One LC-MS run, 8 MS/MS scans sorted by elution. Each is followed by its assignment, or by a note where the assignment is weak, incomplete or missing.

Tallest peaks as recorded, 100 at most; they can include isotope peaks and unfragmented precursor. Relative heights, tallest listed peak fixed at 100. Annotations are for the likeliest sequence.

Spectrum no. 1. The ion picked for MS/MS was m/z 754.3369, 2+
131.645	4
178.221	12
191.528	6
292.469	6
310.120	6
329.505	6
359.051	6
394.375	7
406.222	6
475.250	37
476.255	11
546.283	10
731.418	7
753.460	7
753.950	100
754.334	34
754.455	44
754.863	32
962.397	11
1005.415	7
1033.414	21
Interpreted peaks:
475.25 → y5
546.28 → y6
310.12 → b3
962.40 → b9
1033.41 → b10
754.33 → precursor++
476.26 → y5 13C
Candidate sequences:
- HGDIQC[Carbamidomethyl]GGHAPGSSK (0.60)

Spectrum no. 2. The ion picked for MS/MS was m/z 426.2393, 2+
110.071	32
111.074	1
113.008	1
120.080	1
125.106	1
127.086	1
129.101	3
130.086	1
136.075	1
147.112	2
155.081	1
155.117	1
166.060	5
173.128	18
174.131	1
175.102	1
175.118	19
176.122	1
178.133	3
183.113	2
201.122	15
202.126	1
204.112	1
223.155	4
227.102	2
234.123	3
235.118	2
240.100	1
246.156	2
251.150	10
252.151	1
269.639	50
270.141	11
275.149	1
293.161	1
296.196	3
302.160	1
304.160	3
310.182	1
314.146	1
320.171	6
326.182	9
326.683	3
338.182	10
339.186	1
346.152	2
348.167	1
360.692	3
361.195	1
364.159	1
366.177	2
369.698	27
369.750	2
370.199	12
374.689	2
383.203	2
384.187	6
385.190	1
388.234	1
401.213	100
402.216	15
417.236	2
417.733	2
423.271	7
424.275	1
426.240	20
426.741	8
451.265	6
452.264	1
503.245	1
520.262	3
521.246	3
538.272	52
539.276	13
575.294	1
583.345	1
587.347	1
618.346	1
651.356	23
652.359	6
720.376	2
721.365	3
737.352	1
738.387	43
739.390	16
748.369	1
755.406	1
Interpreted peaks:
175.12 → y1
304.16 → y2
401.21 → y3
538.27 → y4
269.64 → y4++
651.36 → y5
326.18 → y5++
738.39 → y6
369.70 → y6++
201.12 → b2
451.27 → b4
383.20 → y3-H2O
384.19 → y3-NH3
520.26 → y4-H2O
521.25 → y4-NH3
720.38 → y6-H2O
721.37 → y6-NH3
360.69 → y6-H2O++
183.11 → b2-H2O
296.20 → b3-H2O
173.13 → a2
423.27 → a4
417.24 → precursor-H2O++
426.24 → precursor++
223.16 → internal-IH-CO
227.10 → internal-PE
235.12 → internal-HP
251.15 → internal-IH
320.17 → internal-SIH-H2O
338.18 → internal-SIH
346.15 → internal-HPE-H2O
364.16 → internal-HPE
110.07 → Imm-H
111.07 → Imm-H 13C
174.13 → a2 13C
176.12 → y1 13C
202.13 → b2 13C
252.15 → internal-IH 13C
270.14 → y4++ 13C
326.68 → y5++ 13C
339.19 → internal-SIH 13C
361.20 → y6-H2O++ 13C
370.20 → y6++ 13C
385.19 → y3-NH3 13C
402.22 → y3 13C
424.28 → a4 13C
426.74 → precursor++ 13C
539.28 → y4 13C
652.36 → y5 13C
739.39 → y6 13C
Candidate sequences:
- ISIHPER (0.99)
Modifications: none
Chemical formula: C37H62N12O11
Explained intensity: 92%
Backbone bonds with an ion: 6 of 6

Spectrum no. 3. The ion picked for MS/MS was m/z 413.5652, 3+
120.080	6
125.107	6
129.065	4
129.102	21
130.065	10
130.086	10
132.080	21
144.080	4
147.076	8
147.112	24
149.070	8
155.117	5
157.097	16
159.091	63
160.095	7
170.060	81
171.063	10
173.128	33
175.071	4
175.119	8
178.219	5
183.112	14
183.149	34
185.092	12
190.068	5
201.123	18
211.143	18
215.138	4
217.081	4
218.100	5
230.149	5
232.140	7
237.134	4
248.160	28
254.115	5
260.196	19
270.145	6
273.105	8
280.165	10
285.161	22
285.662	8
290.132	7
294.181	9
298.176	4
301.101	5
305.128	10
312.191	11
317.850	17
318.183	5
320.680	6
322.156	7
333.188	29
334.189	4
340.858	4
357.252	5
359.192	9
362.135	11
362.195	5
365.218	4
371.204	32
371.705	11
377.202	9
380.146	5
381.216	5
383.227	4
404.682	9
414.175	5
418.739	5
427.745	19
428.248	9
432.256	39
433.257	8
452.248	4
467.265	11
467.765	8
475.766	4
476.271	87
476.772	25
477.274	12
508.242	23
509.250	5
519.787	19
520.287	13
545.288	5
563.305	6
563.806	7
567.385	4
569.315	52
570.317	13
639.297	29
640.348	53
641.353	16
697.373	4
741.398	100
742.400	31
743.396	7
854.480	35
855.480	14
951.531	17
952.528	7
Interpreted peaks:
175.12 → y1
232.14 → y2
333.19 → y3
432.26 → y4
569.32 → y5
285.16 → y5++
640.35 → y6
320.68 → y6++
741.40 → y7
371.20 → y7++
854.48 → y8
427.75 → y8++
951.53 → y9
476.27 → y9++
317.85 → y9+++
519.79 → y10++
563.31 → y11++
201.12 → b2
362.20 → y7-H2O++
418.74 → y8-H2O++
467.27 → y9-H2O++
183.11 → b2-H2O
270.15 → b3-H2O
173.13 → a2
147.08 → internal-SS-CO
157.10 → internal-SP-CO
175.07 → internal-SS
183.15 → internal-PL-CO
185.09 → internal-SP
211.14 → internal-PL
215.14 → internal-LT
237.13 → internal-HV
280.17 → internal-SPL-H2O
294.18 → internal-PLT-H2O
298.18 → internal-SPL
312.19 → internal-PLT
383.23 → internal-PLTA
520.29 → internal-PLTAH
285.66 → y5++ 13C
318.18 → y9+++ 13C
334.19 → y3 13C
371.71 → y7++ 13C
428.25 → y8++ 13C
433.26 → y4 13C
467.77 → y9-H2O++ 13C
476.77 → y9++ 13C
477.27 → y9++ 13C2
563.81 → y11++ 13C
570.32 → y5 13C
641.35 → y6 13C
742.40 → y7 13C
855.48 → y8 13C
952.53 → y9 13C
Candidate sequences:
- LSSPLTAHVTGR (0.99)
Modifications: none
Chemical formula: C53H91N17O17
Explained intensity: 64%
Backbone bonds with an ion: 11 of 11

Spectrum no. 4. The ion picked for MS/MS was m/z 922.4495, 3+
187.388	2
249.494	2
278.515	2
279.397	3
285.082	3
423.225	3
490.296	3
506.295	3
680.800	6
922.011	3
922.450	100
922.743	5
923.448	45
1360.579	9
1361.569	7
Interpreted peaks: none
Candidate sequences: no reliable match

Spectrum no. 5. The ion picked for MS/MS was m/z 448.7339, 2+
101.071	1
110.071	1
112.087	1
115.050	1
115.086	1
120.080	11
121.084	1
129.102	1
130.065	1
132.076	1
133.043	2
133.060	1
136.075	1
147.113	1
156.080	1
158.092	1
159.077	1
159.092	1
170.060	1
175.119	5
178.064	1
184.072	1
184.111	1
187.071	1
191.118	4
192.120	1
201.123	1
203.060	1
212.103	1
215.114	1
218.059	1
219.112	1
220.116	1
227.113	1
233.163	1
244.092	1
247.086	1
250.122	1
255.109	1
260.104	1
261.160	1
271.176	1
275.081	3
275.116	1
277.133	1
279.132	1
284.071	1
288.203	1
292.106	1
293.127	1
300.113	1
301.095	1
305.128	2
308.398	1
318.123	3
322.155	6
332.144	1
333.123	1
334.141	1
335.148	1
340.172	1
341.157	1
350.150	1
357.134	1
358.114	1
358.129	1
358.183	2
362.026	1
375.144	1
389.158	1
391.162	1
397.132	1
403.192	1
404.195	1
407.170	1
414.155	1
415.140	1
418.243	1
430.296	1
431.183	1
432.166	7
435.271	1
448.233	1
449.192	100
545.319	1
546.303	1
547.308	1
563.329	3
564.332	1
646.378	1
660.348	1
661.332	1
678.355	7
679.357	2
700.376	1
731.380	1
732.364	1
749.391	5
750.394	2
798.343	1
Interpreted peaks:
175.12 → y1
288.20 → y2
435.27 → y3
563.33 → y4
678.36 → y5
749.39 → y6
219.11 → b2
334.14 → b3
158.09 → y1-NH3
271.18 → y2-NH3
418.24 → y3-NH3
545.32 → y4-H2O
546.30 → y4-NH3
660.35 → y5-H2O
661.33 → y5-NH3
731.38 → y6-H2O
732.36 → y6-NH3
191.12 → a2
159.08 → internal-AD-CO
187.07 → internal-AD
233.16 → internal-FL-CO
244.09 → internal-DQ
261.16 → internal-FL
391.16 → internal-DQF
101.07 → Imm-Q
112.09 → Imm-R-NH3
120.08 → Imm-F
121.08 → Imm-F 13C
192.12 → a2 13C
220.12 → b2 13C
547.31 → y4-NH3 13C
564.33 → y4 13C
679.36 → y5 13C
750.39 → y6 13C
Candidate sequences:
- FADQFLR (0.99)
Modifications: none
Chemical formula: C42H61N11O11
Explained intensity: 26%
Backbone bonds with an ion: 6 of 6

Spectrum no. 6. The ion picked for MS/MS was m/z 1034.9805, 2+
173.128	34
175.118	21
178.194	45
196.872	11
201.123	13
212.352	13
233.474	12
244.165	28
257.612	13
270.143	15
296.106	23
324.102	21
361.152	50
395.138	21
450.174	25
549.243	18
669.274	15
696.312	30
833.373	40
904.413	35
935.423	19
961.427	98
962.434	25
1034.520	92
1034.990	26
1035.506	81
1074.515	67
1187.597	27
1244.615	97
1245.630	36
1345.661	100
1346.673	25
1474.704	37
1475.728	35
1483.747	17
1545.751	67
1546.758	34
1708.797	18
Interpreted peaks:
175.12 → y1
450.17 → y3
549.24 → y4
696.31 → y5
833.37 → y6
904.41 → y7
961.43 → y8
1074.52 → y9
1187.60 → y10
1244.62 → y11
1345.66 → y12
1474.70 → y13
1545.75 → y14
1708.80 → y15
201.12 → b2
361.15 → b3
173.13 → a2
296.11 → internal-C[Carbamidomethyl]Y-CO
324.10 → internal-C[Carbamidomethyl]Y
395.14 → internal-C[Carbamidomethyl]YA
962.43 → y8 13C
1346.67 → y12 13C
1546.76 → y14 13C
Candidate sequences:
- SIC[Carbamidomethyl]YAETGLLGAHFVC[Carbamidomethyl]DR (0.99)
Modifications: carbamidomethylation on C3 and carbamidomethylation on C16
Chemical formula: C89H137N25O28S2
Explained intensity: 67%
Backbone bonds with an ion: 15 of 17

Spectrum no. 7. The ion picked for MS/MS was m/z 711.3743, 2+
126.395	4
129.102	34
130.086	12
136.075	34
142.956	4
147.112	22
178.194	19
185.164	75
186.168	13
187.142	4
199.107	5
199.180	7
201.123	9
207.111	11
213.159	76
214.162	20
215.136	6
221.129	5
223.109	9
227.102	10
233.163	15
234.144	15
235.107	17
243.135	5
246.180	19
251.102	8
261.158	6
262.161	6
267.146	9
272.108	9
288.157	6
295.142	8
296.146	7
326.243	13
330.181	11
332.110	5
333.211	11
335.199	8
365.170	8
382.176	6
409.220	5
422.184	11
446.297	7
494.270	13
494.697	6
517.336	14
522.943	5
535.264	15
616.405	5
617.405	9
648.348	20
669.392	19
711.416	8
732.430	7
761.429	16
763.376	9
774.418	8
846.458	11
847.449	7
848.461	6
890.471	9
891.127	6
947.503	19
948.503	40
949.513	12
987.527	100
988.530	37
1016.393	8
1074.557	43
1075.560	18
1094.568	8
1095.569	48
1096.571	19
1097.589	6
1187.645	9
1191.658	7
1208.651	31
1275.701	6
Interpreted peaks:
422.18 → y3
535.26 → y4
648.35 → y5
761.43 → y6
890.47 → y7
987.53 → y8
494.27 → y8++
1074.56 → y9
1187.65 → y10
235.11 → b2
330.18 → b3-H2O
207.11 → a2
288.16 → internal-SLS
988.53 → y8 13C
1075.56 → y9 13C
Candidate sequences:
- FSLSPEIILSC[Carbamidomethyl]R (0.99)
Modifications: carbamidomethylation on C11
Chemical formula: C63H104N16O19S
Explained intensity: 28%
Backbone bonds with an ion: 8 of 11

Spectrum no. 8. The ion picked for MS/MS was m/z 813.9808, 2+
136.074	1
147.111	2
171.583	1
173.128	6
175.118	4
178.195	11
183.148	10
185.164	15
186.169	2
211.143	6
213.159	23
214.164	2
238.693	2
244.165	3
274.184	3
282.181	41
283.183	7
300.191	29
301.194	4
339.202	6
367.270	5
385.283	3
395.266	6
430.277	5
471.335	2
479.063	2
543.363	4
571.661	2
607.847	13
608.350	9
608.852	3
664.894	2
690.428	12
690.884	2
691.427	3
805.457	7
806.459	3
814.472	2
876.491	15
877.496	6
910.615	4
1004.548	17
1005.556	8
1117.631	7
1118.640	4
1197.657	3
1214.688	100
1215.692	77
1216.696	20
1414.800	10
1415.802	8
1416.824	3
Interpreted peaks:
175.12 → y1
274.18 → y2
430.28 → y4
543.36 → y5
690.43 → y6
805.46 → y7
876.49 → y8
1004.55 → y9
1117.63 → y10
1214.69 → y11
607.85 → y11++
1414.80 → y13
213.16 → b2
300.19 → b3
1197.66 → y11-NH3
282.18 → b3-H2O
395.27 → b4-H2O
185.16 → a2
183.15 → internal-IP-CO
211.14 → internal-IP
339.20 → internal-PLQ
186.17 → a2 13C
214.16 → b2 13C
283.18 → b3-H2O 13C
301.19 → b3 13C
608.35 → y11++ 13C
608.85 → y11++ 13C2
691.43 → y6 13C
806.46 → y7 13C
877.50 → y8 13C
1005.56 → y9 13C
1118.64 → y10 13C
1215.69 → y11 13C
1216.70 → y11 13C2
1415.80 → y13 13C
Candidate sequences:
- IVSIPLQADFIGVVR (0.99)
Modifications: none
Chemical formula: C76H127N19O20
Explained intensity: 90%
Backbone bonds with an ion: 12 of 14

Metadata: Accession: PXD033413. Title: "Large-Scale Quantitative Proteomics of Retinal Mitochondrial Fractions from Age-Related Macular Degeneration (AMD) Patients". Origin (species): Homo sapiens. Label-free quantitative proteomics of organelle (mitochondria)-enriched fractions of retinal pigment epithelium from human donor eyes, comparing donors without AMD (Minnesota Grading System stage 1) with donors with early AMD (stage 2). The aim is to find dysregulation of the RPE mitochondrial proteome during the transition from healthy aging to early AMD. The sample was digested using trypsin. Measurements were performed with Orbitrap Fusion Lumos as the instrument.